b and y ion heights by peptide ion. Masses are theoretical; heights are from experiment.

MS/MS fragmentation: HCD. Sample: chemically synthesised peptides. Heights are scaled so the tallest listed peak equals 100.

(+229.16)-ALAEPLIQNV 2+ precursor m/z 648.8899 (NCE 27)
(824.508, 100) <b6>
(614.371, 69) <b4>
(937.592, 68) <b7>
(232.129, 34) <y2>
(360.188, 30) <y3>
(1065.651, 23) <b8>
(485.328, 8) <b3>
(683.409, 7) <y6>
(473.272, 5) <y4>
(118.086, 4) <y1>
(414.291, 4) <b2>
(711.424, 4) <b5>
(301.207, 1) <b1>

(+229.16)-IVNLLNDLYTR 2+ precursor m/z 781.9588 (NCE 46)
(556.366, 100) <b3>
(343.254, 89) <b1>
(552.314, 88) <y4>
(175.119, 74) <y1>
(669.450, 55) <b4>
(442.323, 43) <b2>
(1011.604, 18) <b7>
(276.167, 17) <y2>
(439.230, 16) <y3>
(782.534, 13) <b5>
(667.341, 7) <y5>
(1220.663, 6) <y10>
(781.384, 5) <y6>
(894.468, 5) <y7>
(896.577, 4) <b6>
(1007.552, 4) <y8>
(1121.595, 4) <y9>

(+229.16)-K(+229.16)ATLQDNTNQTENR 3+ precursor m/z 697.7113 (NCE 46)
(558.345, 100) <b6 2+>
(175.119, 99) <y1>
(380.260, 90) <b3 2+>
(289.162, 72) <y2>
(294.218, 44) <b1 2+>
(329.736, 42) <b2 2+>
(976.444, 41) <y8>
(587.428, 32) <b1>
(500.831, 31) <b5 2+>
(615.366, 31) <b7 2+>
(436.802, 25) <b4 2+>
(759.513, 25) <b3>
(519.252, 22) <y4>
(658.465, 21) <b2>
(761.354, 21) <y6>
(647.311, 17) <y5>
(862.401, 16) <y7>
(1091.471, 13) <y9>
(418.204, 11) <y3>
(872.597, 10) <b4>
(722.912, 9) <b9 2+>
(1115.682, 6) <b6>

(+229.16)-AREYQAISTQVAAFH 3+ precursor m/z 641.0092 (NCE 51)
(156.077, 100) <y1>
(474.759, 36) <b6 2+>
(439.240, 32) <b5 2+>
(531.301, 14) <b7 2+>
(574.817, 10) <b8 2+>
(948.510, 10) <b6>
(303.145, 7) <y2>
(877.473, 7) <b5>
(749.414, 5) <b4>
(293.679, 4) <b3 2+>
(301.207, 4) <b1>
(375.211, 4) <b4 2+>
(229.158, 2) <b2 2+>
(457.308, 2) <b2>
(625.341, 2) <b9 2+>
(689.370, 2) <b10 2+>
(1044.547, 2) <y10>
(1061.594, 2) <b7>
(374.182, 1) <y3>
(586.351, 1) <b3>
(1148.626, 1) <b8>
(1249.674, 1) <b9>

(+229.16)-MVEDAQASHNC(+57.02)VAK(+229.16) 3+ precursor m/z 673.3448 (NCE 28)
(656.811, 100) <b10 2+>
(447.313, 84) <y2>
(479.261, 79) <y6 2+>
(706.412, 76) <y4>
(820.455, 73) <y5>
(657.843, 69) <y10 2+>
(704.349, 60) <b4>
(736.827, 48) <b11 2+>
(546.381, 46) <y3>
(599.790, 44) <b9 2+>
(376.276, 39) <y1>
(522.777, 34) <y7 2+>
(786.361, 30) <b12 2+>
(1061.513, 30) <b8>
(558.295, 22) <y8 2+>
(903.444, 21) <b6>
(974.481, 20) <b7>
(775.386, 16) <b5>
(821.879, 16) <b13 2+>
(361.211, 12) <b1>
(957.514, 11) <y6>
(1044.546, 9) <y7>
(589.322, 8) <b3>
(829.412, 8) <y13 2+>
(460.279, 7) <b2>
(715.356, 7) <y11 2+>
(779.878, 7) <y12 2+>
(410.731, 4) <y5 2+>
(1198.572, 3) <b9>
(622.324, 2) <y9 2+>